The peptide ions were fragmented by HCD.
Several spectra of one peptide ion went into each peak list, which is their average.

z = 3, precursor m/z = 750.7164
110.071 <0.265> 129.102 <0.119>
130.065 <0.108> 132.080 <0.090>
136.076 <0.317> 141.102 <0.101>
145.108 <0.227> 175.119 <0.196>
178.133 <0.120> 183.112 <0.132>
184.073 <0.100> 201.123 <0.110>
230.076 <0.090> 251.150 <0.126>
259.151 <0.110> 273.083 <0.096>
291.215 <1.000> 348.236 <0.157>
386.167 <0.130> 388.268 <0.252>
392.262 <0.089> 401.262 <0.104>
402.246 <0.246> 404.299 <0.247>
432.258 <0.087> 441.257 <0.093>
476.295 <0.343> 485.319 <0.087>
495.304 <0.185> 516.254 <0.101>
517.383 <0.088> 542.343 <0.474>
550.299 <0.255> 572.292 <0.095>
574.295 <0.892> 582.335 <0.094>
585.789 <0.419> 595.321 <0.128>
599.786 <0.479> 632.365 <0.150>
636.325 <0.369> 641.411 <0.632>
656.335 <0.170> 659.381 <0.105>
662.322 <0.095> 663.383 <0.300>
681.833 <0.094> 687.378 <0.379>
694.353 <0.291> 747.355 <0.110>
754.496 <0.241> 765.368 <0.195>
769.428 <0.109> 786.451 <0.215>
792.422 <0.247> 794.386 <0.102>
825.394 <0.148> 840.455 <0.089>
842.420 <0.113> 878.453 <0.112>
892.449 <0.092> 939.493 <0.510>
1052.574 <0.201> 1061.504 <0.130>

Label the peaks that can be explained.
175.119	y1
550.299	y4
663.383	y5
792.422	y6
939.493	y7
1052.574	y8
595.321	y9²⁺
259.151	b1
574.295	b4
687.378	b5
786.451	b6
1061.504	b8
599.786	b9²⁺
656.335	b10²⁺
794.386	b12²⁺
441.257	b3-H2O
769.428	b6-NH3
842.420	b13-NH3²⁺
659.381	a5
110.071	immonium H
145.108	whole tag

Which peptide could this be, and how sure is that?
(+144.10)-NISDLVC(+57.02)DHLFEIIFDR
Confidence: 99%

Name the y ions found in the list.
y1, y4, y5, y6, y7, y8 and y9.

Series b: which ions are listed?
b1, b4, b5, b6, b8, b9, b10 and b12.

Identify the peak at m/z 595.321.
m/z 595.321 is due to y9²⁺, that is, the last 9 residues (HLFEIIFDR), charge 2+.